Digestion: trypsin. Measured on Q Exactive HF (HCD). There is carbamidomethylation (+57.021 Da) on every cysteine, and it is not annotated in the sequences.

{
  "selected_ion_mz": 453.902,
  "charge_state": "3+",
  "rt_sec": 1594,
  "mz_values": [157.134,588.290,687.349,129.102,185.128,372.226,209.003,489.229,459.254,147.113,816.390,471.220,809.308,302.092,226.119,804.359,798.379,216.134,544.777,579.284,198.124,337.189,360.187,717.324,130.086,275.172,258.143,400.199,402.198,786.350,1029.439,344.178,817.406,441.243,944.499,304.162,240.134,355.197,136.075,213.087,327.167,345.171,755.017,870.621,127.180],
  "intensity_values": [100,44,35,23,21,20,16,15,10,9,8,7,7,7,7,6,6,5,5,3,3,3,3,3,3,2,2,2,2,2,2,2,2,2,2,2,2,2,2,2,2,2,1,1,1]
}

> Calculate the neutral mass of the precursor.
The calculation (m/z − 1.00728) × 3 returns 1358.684 Da.

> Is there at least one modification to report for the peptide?
The answer is no.

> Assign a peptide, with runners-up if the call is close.
AISGSKEPMSPQK (very high, 99%)

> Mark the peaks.
147.11 y_1
275.17 y_2
372.23 y_3
459.25 y_4
687.35 y_6
344.18 y_6^2
816.39 y_7
944.50 y_8
544.78 y_10^2
588.29 y_11^2
185.13 b_2
129.10 y_1-H2O
130.09 y_1-NH3
258.14 y_2-NH3
355.20 y_3-NH3
441.24 y_4-H2O
798.38 y_7-H2O
579.28 y_11-H2O^2
157.13 a_2
198.12 int PQ-CO
216.13 int SK
226.12 int PQ
360.19 int SGSK
402.20 int GSKE